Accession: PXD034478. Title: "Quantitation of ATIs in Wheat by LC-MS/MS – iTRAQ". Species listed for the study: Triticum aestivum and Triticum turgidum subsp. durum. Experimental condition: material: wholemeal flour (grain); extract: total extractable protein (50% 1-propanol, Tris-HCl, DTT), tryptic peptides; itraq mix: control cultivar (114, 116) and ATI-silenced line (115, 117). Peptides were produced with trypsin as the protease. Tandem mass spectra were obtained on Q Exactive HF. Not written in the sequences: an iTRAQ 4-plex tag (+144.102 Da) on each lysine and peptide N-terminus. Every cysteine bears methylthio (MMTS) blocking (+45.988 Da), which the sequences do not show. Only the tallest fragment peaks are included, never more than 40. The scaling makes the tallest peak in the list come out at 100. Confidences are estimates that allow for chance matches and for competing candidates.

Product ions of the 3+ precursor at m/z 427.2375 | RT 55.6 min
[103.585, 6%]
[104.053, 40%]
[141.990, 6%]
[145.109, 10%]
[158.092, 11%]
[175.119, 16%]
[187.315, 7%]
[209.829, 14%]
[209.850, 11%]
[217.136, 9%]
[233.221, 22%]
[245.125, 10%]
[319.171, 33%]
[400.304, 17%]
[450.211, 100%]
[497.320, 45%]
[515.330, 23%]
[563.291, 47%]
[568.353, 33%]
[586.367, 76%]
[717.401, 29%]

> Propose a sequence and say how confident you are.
{"LGLSAMIMGSR": "confident, 99%"}

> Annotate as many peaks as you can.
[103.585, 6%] [?]
[104.053, 40%] [imm. M]
[141.990, 6%] [?]
[145.109, 10%] [intact tag]
[158.092, 11%] [y1-NH3+]
[175.119, 16%] [y1+]
[187.315, 7%] [?]
[209.829, 14%] [?]
[209.850, 11%] [?]
[217.136, 9%] [?]
[233.221, 22%] [?]
[245.125, 10%] [y2-NH3+]
[319.171, 33%] [y3+]
[400.304, 17%] [a3+]
[450.211, 100%] [y4+]
[497.320, 45%] [b4-H2O+]
[515.330, 23%] [b4+]
[563.291, 47%] [y5+]
[568.353, 33%] [b5-H2O+]
[586.367, 76%] [b5+]
[717.401, 29%] [b6+]